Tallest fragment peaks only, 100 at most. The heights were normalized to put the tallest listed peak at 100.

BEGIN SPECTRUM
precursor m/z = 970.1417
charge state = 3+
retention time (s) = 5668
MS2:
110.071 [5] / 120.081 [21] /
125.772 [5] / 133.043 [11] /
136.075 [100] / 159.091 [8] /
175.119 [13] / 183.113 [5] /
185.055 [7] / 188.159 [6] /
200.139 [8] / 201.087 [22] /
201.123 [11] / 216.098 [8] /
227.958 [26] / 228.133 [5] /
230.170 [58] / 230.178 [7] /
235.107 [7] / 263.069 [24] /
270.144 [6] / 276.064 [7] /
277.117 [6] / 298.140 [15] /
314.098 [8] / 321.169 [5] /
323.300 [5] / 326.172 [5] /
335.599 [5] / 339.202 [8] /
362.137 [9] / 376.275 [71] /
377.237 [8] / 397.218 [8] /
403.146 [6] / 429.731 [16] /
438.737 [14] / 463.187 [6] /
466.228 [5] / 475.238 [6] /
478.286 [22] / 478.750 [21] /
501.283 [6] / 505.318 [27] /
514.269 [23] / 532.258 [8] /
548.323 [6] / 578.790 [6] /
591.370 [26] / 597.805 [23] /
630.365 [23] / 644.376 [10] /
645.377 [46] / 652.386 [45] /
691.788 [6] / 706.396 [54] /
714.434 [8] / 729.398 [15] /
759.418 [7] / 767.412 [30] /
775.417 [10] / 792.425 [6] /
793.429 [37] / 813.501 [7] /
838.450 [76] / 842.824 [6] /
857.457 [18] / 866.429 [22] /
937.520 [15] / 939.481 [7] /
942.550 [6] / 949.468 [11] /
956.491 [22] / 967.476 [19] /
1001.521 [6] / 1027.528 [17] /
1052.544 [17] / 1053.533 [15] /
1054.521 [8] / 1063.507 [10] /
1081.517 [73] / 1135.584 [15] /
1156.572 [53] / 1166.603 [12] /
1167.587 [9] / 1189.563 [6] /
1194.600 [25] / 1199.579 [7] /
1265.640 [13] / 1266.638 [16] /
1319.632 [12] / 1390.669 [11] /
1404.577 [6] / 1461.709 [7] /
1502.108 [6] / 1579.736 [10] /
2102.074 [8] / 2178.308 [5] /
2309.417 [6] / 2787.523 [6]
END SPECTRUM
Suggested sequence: [TMT6plex]-FTIDC[Carbamidomethyl]TNIAEDSIM[Oxidation]DVADFEK[TMT6plex] [0.99]
PTMs: a TMT 6/10/11-plex tag on the N-terminus, carbamidomethylation on C5, oxidation on M14 and a TMT 6/10/11-plex tag on K21
Molecular formula: C120[13C]8H200N26[15N]2O44S2
Backbone bonds with an ion: 17 of 20
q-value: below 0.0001
Protein: Large ribosomal subunit protein eL22 (RpL22, P50887)
Protein positions: 193-213
Precursor neutral mass: 2907.403 Da
Residues whose order the peaks leave open: E10-I13
Fragment assignments: 376.275 is y1, 505.318 is y2, 652.386 is y3, 767.412 is y4, 838.450 is y5, 937.520 is y6, 1052.544 is y7, 1199.579 is y8, 377.237 is b1, 478.286 is b2, 591.370 is b3, 706.396 is b4, 866.429 is b5, 967.476 is b6, 1081.517 is b7, 1194.600 is b8, 1265.640 is b9, 1135.584 is y8-CH4SO, 949.468 is b6-H2O, 1063.507 is b7-H2O, 939.481 is a6, 1166.603 is a8, 362.137 is int M[Oxidation]DV, 403.146 is int AEDS, 463.187 is int DSIM[Oxidation], 120.081 is imm F, 133.043 is imm C(cam), 230.170 is tag ion, 1266.638 is b9 isotope

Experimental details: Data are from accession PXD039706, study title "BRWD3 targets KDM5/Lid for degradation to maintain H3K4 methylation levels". Material from Drosophila melanogaster was analysed. Conditions of this sample: material: embryos; time: 18-24 h after egg laying; extract: anti-HA immunoprecipitation; mixed conditions: BRWD3-HA IP and Oregon-R control IP, 3 replicates each. The peptides come from proteins digested with trypsin. Mass spectrometer Orbitrap Fusion, fragmentation HCD.